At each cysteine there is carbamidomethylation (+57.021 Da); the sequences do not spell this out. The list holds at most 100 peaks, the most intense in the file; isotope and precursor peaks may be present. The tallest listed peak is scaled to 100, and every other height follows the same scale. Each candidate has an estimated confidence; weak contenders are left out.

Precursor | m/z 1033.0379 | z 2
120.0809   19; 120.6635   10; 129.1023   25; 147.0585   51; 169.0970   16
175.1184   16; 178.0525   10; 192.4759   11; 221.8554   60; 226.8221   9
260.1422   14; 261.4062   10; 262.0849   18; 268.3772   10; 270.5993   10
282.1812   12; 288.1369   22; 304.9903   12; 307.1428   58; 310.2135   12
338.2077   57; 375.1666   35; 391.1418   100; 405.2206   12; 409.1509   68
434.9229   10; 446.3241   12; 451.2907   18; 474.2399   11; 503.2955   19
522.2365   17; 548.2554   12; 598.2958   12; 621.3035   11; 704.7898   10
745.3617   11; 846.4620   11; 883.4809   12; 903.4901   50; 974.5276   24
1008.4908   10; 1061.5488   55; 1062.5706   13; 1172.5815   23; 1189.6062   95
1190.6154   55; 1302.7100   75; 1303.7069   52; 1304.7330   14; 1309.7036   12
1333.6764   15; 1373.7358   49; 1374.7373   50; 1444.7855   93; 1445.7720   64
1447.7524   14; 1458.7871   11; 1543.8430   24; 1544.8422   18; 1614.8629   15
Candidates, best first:
* [+43.0058]-FSMLVAAIQSAGLTETLNR [99%]
Bonds covered: 12 of 18; Organism: Homo sapiens; Measured neutral mass: 2064.061 Da; Order not shown by the fragments: F1-M3, L13-E15, T16-N18
Fragment assignments: 120.0809 immonium F; 175.1184 y1; 391.1418 b3-H2O; 409.1509 b3; 503.2955 y4; 522.2365 b4; 621.3035 b5; 745.3617 b7-H2O; 846.4620 y7; 903.4901 y8; 974.5276 y9; 1061.5488 y10; 1172.5815 y11-NH3; 1189.6062 y11; 1190.6154 y11 iso1; 1302.7100 y12; 1303.7069 y12 iso1; 1373.7358 y13; 1374.7373 y13 iso1; 1444.7855 y14; 1543.8430 y15; 1544.8422 y15 iso1

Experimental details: Sampled organism(s): Homo sapiens. The sample: material: colon tissue; method: LC-MS/MS, Q Exactive HF. The digesting enzyme was trypsin. Fragmentation: HCD.